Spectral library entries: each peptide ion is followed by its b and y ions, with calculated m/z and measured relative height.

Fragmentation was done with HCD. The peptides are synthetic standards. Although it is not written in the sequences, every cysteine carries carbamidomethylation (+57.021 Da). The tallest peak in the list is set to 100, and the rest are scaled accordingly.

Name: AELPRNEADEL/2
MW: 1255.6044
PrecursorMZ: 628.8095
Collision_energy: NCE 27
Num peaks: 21
132.102 28 y1
201.087 93 b2
261.145 7 y2
314.171 26 b3
376.171 5 y3
405.709 2 b7++
441.227 2 b8++
447.209 3 y4
472.228 16 y8++
498.741 18 b9++
528.770 22 y9++
563.262 34 b10++
567.325 4 b5
681.368 6 b6
810.410 18 b7
846.395 4 y7
881.448 35 b8
943.448 100 y8
996.474 78 b9
1056.532 23 y9
1125.517 51 b10

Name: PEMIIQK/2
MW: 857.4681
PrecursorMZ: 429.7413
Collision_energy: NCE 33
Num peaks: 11
147.113 82 y1
227.103 84 b2
275.171 38 y2
358.143 100 b3
381.215 5 y6++
388.255 48 y3
471.227 57 b4
501.340 15 y4
584.311 26 b5
632.380 43 y5
761.423 42 y6

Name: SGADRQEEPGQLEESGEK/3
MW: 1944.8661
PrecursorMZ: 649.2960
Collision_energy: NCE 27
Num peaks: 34
145.061 6 b2
147.113 3 y1
216.098 3 b3
331.125 1 b4
333.177 2 y3
372.667 6 b7++
396.193 4 y7++
420.209 7 y4
437.188 20 b8++
460.222 2 y8++
485.715 5 b9++
487.226 2 b5
514.226 6 b10++
537.259 100 y10++
549.251 11 y5
578.255 20 b11++
601.780 1 y11++
615.284 4 b6
634.797 8 b12++
678.294 31 y6
699.318 1 b13++
744.327 17 b7
791.378 38 y7
808.382 2 y14++
865.895 6 y15++
873.370 88 b8
901.414 6 y16++
919.437 8 y8
929.924 2 y17++
976.458 17 y9
1027.444 8 b10
1073.511 36 y10
1155.503 6 b11
1202.554 1 y11

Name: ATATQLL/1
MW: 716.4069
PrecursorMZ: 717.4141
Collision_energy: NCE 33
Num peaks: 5
132.102 38 y1
173.092 100 b2
345.177 69 b4
473.235 51 b5
586.320 43 b6

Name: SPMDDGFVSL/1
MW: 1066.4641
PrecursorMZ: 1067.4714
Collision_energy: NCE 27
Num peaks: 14
185.092 3 b2
219.134 1 y2
316.133 3 b3
318.202 2 y3
431.159 22 b4
546.186 33 b5
603.208 20 b6
637.319 1 y6
750.276 85 b7
752.346 3 y7
849.345 100 b8
883.387 2 y8
936.377 25 b9
980.439 6 y9

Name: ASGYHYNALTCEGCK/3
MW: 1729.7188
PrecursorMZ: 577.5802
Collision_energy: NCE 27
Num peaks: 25
147.113 2 y1
159.076 10 b2
307.143 2 y2
327.123 7 y5++
364.165 13 y3
377.647 16 y6++
397.167 2 b7++
432.685 8 b8++
434.189 5 y7++
489.227 2 b9++
493.208 14 y4
539.751 6 b10++
653.238 38 y5
676.790 10 y11++
754.286 100 y6
758.321 2 y12++
786.832 31 y13++
793.326 14 b7
830.348 27 y14++
864.363 68 b8
867.370 12 y7
938.407 3 y8
977.448 16 b9
1052.450 2 y9
1215.513 4 y10

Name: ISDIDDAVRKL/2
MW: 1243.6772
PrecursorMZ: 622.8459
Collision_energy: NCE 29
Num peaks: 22
132.102 1 y1
201.123 29 b2
260.197 5 y2
316.150 45 b3
408.732 4 y7++
416.298 11 y3
429.234 5 b4
465.274 18 y8++
515.366 10 y4
522.788 38 y9++
557.299 13 b10++
566.304 100 y10++
586.404 23 y5
659.288 3 b6
701.430 27 y6
730.325 1 b7
816.457 64 y7
929.541 17 y8
985.495 5 b9
1044.568 31 y9
1113.590 3 b10
1131.600 29 y10

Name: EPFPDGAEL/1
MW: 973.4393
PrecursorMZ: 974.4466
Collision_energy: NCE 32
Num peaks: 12
227.103 5 b2
261.145 3 y2
374.171 5 b3
389.203 3 y4
471.224 4 b4
504.230 2 y5
601.283 100 y6
643.272 2 b6
714.309 6 b7
748.351 17 y7
843.352 3 b8
845.404 3 y8

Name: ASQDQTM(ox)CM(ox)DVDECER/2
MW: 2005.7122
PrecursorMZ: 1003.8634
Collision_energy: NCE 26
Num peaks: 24
175.119 22 y1
304.162 14 y2
402.162 19 b4
464.192 42 y3
530.221 19 b5
593.235 39 y4
631.268 17 b6
708.262 100 y5
739.257 5 y11++
778.304 12 b7
803.286 14 y12++
807.330 29 y6
860.799 14 y13++
922.357 41 y7
924.829 25 y14++
968.345 5 y15++
1069.392 15 y8
1085.370 5 b9
1200.397 12 b10
1229.423 47 y9
1299.465 17 b11
1376.458 27 y10
1414.492 5 b12
1477.506 22 y11

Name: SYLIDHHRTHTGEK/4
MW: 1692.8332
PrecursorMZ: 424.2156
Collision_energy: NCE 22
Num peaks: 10
251.103 9 b2
368.188 4 y9+++
406.531 3 y10+++
444.225 15 y11+++
481.920 100 y12+++
483.249 3 y8++
536.274 9 y13+++
551.779 4 y9++
609.292 9 y10++
665.834 4 y11++

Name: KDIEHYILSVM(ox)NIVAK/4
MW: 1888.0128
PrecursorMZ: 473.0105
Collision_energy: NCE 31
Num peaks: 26
147.113 67 y1
159.113 8 y3++
218.150 69 y2
244.129 4 b2
312.161 8 b5++
317.218 100 y3
346.194 6 y6++
357.213 4 b3
393.693 23 b6++
430.302 19 y4
449.232 6 b11+++
450.235 44 b7++
486.256 6 b4
487.247 2 b12+++
506.777 33 b8++
544.345 46 y5
550.293 63 b9++
599.827 25 b10++
623.315 31 b5
673.345 19 b11++
691.381 31 y6
730.366 8 b12++
786.378 29 b6
899.462 17 b7
1012.546 10 b8
1099.578 8 b9